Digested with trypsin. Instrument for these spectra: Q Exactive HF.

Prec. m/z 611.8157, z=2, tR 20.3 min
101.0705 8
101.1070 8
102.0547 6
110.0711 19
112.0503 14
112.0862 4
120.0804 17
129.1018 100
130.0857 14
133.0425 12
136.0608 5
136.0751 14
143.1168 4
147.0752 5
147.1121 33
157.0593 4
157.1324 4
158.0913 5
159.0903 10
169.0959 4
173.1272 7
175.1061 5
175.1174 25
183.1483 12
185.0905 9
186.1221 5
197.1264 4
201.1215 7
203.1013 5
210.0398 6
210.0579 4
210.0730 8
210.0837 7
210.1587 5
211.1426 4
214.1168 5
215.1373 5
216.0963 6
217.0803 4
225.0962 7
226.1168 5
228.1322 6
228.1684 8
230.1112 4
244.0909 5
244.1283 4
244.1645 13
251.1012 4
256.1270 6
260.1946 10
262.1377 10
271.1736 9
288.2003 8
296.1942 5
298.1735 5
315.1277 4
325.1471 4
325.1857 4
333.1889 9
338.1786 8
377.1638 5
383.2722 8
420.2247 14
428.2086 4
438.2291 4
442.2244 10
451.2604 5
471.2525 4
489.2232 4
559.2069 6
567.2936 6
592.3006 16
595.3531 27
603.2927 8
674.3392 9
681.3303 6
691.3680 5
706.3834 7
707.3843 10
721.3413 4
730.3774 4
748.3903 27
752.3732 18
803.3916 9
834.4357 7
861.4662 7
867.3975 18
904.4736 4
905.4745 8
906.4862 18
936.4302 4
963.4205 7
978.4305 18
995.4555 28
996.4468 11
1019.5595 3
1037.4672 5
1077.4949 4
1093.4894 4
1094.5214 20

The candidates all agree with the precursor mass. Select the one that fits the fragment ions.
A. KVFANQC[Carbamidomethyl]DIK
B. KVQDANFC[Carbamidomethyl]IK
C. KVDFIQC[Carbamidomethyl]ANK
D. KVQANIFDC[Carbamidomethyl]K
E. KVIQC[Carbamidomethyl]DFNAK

B: KVQDANFC[Carbamidomethyl]IK. Matched b and y ion counts: 6 for A, 13 for B, 4 for C, 5 for D and 4 for E.

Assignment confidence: high
Assignments:
129.10	y1-H2O
147.11	y1
995.46	y8
1094.52	y9
978.43	y8-NH3
752.37	y6
867.40	y7
120.08	imm(F)
420.22	y3
130.09	y1-NH3
133.04	imm(C(cam))
260.19	y2
803.39	b7
101.07	imm(Q)
101.11	a1
603.29	precursor-NH3++
228.17	b2
963.42	b8
567.29	y4
681.33	y5
210.16	b2-H2O
489.22	y8-H2O++
211.14	b2-NH3
315.13	int QDA
1077.49	y9-NH3
471.25	b4